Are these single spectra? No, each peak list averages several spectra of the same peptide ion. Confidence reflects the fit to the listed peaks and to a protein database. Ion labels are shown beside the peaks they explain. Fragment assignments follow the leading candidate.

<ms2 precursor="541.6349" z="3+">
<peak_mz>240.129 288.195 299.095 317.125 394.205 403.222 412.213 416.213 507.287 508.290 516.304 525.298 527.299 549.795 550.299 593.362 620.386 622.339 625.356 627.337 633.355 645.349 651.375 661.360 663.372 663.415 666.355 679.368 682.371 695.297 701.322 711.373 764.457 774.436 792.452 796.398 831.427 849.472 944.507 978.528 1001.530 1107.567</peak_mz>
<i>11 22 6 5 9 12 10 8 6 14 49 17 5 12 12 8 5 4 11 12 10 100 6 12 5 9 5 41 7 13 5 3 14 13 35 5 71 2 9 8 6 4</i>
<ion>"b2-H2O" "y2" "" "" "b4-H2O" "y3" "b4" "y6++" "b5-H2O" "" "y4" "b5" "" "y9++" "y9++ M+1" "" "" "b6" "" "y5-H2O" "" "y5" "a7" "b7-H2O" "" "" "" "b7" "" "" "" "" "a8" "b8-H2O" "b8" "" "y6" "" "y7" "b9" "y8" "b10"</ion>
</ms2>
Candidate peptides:
1) EKGPLPGLWELDLR, 0.99
PTMs: none | Chemical formula: C75H119N19O21 | Calculated mass: 1621.8828 Da | Cleavages seen: 9 of 13 | Stretches of unproven order: E1-P4, L13-R14

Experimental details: Organism(s): Zea mays. Fragmentation | CID.